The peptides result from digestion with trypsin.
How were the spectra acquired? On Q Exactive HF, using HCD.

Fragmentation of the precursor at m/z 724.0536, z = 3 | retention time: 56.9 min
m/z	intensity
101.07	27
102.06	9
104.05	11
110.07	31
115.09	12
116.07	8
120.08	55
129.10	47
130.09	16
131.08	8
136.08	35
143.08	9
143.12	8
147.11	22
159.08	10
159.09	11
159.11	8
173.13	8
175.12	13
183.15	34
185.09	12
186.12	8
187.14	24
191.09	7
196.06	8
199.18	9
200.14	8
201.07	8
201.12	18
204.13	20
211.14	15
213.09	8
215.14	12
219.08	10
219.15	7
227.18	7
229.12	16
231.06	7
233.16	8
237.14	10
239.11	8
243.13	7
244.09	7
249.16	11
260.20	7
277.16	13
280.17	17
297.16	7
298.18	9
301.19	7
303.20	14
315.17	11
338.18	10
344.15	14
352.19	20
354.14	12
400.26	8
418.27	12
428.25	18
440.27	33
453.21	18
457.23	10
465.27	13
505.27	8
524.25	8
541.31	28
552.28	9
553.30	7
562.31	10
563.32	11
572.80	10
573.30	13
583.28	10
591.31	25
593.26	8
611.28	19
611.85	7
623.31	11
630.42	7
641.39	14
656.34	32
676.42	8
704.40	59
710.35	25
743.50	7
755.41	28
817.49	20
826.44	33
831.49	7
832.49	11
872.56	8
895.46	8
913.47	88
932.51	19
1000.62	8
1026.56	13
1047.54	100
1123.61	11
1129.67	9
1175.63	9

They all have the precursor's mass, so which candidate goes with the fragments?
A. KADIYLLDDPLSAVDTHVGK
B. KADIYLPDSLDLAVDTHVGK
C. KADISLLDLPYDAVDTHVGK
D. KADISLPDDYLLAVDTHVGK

A
Matched fragment ions of the b and y series: 20 for A, 12 for B, 10 for C and 10 for D.

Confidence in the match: firm
Fragment matches: 110.07 imm H; 129.10 y1-18; 130.09 y1-17; 131.08 int. SA-28; 136.08 imm Y; 147.11 y1; 159.08 int. SA; 173.13 int. LS-28; 183.15 int. PL-28; 185.09 int. DP-28; 186.12 y2-18; 199.18 int. LL-28; 200.14 b2; 201.12 int. LS; 204.13 y2; 211.14 int. PL; 213.09 int. DP; 227.18 int. LL; 229.12 int. DI; 231.06 int. DD; 237.14 int. HV; 239.11 int. TH; 249.16 int. IY-28; 277.16 int. IY; 280.17 int. PLS-18; 297.16 b3-18; 298.18 int. PLS; 303.20 y3; 315.17 b3; 338.18 int. THV; 344.15 int. LDD; 354.14 int. DTH; 400.26 a4; 428.25 b4; 453.21 int. VDTH; 457.23 int. LLDD; 505.27 y10-17^2+; 541.31 y5; 553.30 y11-18^2+; 562.31 y11^2+; 563.32 a5; 572.80 b10^2+; 573.30 b5-18; 591.31 b5; 656.34 y6; 704.40 b6; 755.41 y7; 817.49 b7; 826.44 y8; 895.46 y9-18; 913.47 y9; 932.51 b8; 1026.56 y10; 1047.54 b9; 1123.61 y11